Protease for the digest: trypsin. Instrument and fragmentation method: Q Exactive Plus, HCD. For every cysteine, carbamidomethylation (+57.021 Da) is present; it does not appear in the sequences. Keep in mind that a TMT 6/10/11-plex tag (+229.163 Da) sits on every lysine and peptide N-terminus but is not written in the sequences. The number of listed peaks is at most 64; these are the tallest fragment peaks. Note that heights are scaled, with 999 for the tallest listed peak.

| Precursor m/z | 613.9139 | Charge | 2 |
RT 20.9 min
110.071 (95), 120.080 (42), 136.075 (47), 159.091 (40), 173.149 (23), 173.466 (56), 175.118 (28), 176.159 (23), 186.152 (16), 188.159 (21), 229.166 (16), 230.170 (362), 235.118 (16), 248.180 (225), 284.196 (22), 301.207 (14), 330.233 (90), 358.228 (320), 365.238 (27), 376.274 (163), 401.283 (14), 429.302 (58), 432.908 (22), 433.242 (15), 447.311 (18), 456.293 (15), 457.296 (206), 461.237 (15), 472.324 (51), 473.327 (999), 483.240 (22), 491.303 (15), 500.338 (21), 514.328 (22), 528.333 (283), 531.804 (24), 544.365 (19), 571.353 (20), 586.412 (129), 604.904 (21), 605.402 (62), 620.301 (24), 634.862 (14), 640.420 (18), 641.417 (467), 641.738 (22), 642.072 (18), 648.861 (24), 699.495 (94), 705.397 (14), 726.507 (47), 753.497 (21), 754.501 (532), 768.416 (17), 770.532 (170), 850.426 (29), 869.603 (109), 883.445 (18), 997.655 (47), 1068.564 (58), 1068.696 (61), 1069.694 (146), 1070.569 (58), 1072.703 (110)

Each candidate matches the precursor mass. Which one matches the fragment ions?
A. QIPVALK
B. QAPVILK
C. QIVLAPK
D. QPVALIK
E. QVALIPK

E, that is, QVALIPK. Matched fragment ions of the b and y series: 4 for A, 3 for B, 6 for C, 3 for D and 11 for E.

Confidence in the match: 99%
Annotation: y1 = 376.274 | y2 = 473.327 | y3 = 586.412 | y4 = 699.495 | y5 = 770.532 | y6 = 869.603 | b1 = 358.228 | b2 = 457.296 | b3 = 528.333 | b4 = 641.417 | b5 = 754.501 | a1 = 330.233 | a2 = 429.302 | a3 = 500.338 | a5 = 726.507 | precursor-18^2 = 604.904 | precursor-17^2 = 605.402 | internal-VAL = 284.196 | whole tag = 230.170